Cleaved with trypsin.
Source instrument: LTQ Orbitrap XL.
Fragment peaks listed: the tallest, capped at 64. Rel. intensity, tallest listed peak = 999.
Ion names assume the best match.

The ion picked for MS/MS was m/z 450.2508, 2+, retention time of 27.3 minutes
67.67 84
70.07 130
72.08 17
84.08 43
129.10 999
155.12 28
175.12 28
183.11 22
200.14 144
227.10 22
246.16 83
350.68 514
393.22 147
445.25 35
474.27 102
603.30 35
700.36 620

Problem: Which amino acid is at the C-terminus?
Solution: R, that is, arginine.

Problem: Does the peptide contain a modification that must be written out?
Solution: None.

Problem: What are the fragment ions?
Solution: 175.12: y(1) | 246.16: y(2) | 474.27: y(4) | 603.30: y(5) | 700.36: y(6) | 350.68: y(6)++ | 200.14: b(2) | 183.11: b(2)-NH3 | 227.10: PE internal | 70.07: Imm-P | 72.08: Imm-V | 84.08: Imm-K-NH3

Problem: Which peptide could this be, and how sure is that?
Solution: AKPEVEAR
Conf.: 99%